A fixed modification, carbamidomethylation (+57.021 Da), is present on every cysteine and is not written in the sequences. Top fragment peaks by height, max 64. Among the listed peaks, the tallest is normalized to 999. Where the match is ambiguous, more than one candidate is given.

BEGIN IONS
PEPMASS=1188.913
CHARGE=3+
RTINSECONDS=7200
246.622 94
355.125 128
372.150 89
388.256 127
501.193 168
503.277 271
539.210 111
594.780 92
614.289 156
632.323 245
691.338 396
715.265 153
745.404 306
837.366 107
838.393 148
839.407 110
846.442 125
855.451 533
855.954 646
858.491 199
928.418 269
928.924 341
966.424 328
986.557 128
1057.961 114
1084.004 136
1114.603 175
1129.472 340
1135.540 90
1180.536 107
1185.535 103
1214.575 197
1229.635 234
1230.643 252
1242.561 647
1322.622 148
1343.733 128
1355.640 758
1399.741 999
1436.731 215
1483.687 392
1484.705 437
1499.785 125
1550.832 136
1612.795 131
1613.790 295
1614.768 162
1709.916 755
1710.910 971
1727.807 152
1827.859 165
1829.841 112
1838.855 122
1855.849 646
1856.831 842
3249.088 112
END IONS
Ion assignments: int QEN 372.150, y3 388.256, int QENE 501.193, y4 503.277, y5 632.323, y6 745.404, b7 837.366, y15-H2O++ 846.442, y15++ 855.451, y15++ isotope 855.954, y7 858.491, b15++ 928.418, b15++ isotope 928.924, b8 966.424, y8 986.557, y9 1114.603, b9 1129.472, y10 1229.635, y10 isotope 1230.643, b10 1242.561, b11 1355.640, y12 1399.741, b12 1483.687, y15 1709.916, y15 isotope 1710.910, b15 1855.849
Assignment: SYIDRDSEYLLQENEPNVGLDQQLLEDLQK
Confidence in the match: 0.99
Runners-up: none found
Molecular formula: C154H242N40O57 | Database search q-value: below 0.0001 | Observed mass: 3563.717 Da | Stretches of unproven order: S1-S7, E13-E15, P16-V18, G19-L20, L28-K30

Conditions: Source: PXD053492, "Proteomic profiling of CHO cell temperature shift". Sample species: Cricetulus griseus. Conditions of this sample: strain: CHO-K1 (monoclonal antibody producing); material: cells; medium: SFM-II; treatment: temperature shift to 31 °C. The protease here was trypsin. Acquired on Orbitrap Eclipse with HCD.